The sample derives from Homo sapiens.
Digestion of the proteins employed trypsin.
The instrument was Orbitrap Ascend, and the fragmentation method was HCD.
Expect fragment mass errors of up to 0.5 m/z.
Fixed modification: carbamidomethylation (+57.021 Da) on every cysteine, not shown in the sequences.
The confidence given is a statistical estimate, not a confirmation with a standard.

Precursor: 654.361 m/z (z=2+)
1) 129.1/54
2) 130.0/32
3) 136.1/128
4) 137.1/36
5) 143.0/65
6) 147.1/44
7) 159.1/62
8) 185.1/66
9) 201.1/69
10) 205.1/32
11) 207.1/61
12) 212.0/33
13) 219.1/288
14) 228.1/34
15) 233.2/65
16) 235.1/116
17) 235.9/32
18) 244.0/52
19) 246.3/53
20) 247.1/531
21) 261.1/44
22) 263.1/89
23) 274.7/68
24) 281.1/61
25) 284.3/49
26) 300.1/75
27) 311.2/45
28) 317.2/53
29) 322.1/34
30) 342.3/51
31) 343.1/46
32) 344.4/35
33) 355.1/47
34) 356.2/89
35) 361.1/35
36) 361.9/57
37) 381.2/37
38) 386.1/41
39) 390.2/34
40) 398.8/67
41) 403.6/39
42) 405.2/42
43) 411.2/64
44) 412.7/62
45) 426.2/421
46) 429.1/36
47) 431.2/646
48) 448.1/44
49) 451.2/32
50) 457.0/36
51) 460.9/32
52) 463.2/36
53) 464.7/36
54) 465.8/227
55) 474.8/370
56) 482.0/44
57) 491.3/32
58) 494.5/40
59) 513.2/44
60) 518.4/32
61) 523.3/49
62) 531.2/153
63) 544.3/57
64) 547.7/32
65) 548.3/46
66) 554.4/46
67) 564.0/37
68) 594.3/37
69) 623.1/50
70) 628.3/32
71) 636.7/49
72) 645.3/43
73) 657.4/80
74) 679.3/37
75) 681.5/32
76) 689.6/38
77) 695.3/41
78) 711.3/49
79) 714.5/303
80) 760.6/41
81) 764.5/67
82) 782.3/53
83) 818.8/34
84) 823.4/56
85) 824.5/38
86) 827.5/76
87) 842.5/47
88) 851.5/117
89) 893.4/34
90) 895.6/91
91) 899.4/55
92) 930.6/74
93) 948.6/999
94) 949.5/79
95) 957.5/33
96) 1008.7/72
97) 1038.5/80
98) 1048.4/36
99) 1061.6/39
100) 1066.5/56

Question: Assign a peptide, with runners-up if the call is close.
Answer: VFIPHGLIMDR[Label:13C(6)15N(4)] [secure]

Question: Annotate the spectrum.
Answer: y8 = 948.6, y3 = 431.2, b2 = 247.1, y7(2+) = 426.2, y8(2+) = 474.8, y6 = 714.5, a2 = 219.1, y8-H2O(2+) = 465.8, y9(2+) = 531.2, y7 = 851.5, y5 = 657.4, y8 13C = 949.5, y2 = 300.1, y8-H2O = 930.6, b9 = 1008.7, b7 = 764.5, y1 = 185.1, y4 = 544.3, b3-H2O = 342.3, y9 = 1061.6

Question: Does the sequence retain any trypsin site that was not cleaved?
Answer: The peptide contains none.

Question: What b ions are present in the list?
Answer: b2, b7 and b9.